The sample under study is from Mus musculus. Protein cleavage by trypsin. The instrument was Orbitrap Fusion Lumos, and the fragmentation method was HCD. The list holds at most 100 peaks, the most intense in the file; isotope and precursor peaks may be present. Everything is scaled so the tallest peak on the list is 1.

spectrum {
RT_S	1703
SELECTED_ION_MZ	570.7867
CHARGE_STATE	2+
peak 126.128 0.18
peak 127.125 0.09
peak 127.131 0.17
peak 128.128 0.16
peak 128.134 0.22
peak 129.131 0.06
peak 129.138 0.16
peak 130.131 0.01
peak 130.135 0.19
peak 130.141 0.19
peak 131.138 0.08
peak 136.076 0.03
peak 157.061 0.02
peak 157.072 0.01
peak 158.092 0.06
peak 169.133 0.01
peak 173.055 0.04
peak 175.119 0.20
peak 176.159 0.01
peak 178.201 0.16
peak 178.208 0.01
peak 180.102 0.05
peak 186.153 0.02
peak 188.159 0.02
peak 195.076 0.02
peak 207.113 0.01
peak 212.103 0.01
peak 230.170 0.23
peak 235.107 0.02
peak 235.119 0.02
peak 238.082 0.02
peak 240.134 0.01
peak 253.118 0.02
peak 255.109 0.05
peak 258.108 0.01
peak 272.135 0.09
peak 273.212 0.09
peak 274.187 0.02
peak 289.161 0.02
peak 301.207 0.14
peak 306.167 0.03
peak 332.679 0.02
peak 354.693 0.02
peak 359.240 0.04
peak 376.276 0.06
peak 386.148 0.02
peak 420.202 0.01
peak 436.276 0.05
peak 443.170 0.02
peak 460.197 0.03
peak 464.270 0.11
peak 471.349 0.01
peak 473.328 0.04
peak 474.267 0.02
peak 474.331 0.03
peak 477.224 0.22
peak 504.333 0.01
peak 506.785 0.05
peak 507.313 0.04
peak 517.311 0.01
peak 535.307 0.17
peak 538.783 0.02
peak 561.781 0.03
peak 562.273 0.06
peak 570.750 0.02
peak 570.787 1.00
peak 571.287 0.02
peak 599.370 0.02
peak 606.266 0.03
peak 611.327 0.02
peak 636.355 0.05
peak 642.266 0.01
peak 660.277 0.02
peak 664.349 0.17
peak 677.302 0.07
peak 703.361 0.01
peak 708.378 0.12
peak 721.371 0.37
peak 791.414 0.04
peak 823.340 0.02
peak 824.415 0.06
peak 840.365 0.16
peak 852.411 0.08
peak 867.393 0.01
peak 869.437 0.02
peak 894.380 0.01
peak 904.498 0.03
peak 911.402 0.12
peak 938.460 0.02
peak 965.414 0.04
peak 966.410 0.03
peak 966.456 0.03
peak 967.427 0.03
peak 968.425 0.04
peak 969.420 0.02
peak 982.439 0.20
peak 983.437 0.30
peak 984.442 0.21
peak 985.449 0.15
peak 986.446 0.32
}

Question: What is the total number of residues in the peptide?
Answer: It has 8 residues.

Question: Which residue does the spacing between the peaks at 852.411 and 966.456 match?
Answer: Gap: 114.045 | Match: asparagine (N) | Residue mass: 114.043

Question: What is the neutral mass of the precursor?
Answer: Subtract 1.00728 from the m/z and multiply the result by 2: 1139.559 Da.

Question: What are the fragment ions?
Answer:
m/z 175.12: y1
m/z 289.16: y2
m/z 420.20: y3
m/z 477.22: y4
m/z 606.27: y5
m/z 677.30: y6
m/z 840.37: y7
m/z 301.21: b1
m/z 464.27: b2
m/z 535.31: b3
m/z 664.35: b4
m/z 721.37: b5
m/z 852.41: b6
m/z 966.46: b7
m/z 158.09: y1-NH3
m/z 272.14: y2-NH3
m/z 460.20: y4-NH3
m/z 660.28: y6-NH3
m/z 823.34: y7-NH3
m/z 703.36: b5-H2O
m/z 273.21: a1
m/z 436.28: a2
m/z 507.31: a3
m/z 636.36: a4
m/z 824.42: a6
m/z 938.46: a7
m/z 561.78: precursor-H2O^2
m/z 562.27: precursor-NH3^2
m/z 570.79: precursor^2
m/z 207.11: int. YA-CO
m/z 235.11: int. YA
m/z 258.11: int. AEG
m/z 136.08: Imm-Y
m/z 230.17: intact tag
m/z 126.13: tag reporter
m/z 127.13: tag reporter
m/z 127.13: tag reporter
m/z 128.13: tag reporter
m/z 128.13: tag reporter
m/z 129.13: tag reporter
m/z 129.14: tag reporter
m/z 130.13: tag reporter
m/z 130.14: tag reporter
m/z 130.14: tag reporter
m/z 131.14: tag reporter
m/z 571.29: precursor^2 13C

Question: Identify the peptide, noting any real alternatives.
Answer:
1. [+229.1629]-AYAEGMNR: 99%

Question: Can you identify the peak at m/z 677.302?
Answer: Assignment for m/z 677.302: y6, i.e. the last 6 residues (AEGMNR), charge 1+.

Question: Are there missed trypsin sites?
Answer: It has none.

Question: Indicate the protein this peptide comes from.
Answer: Citrate synthase, mitochondrial (Cs, Q9CZU6), residues 184 to 191.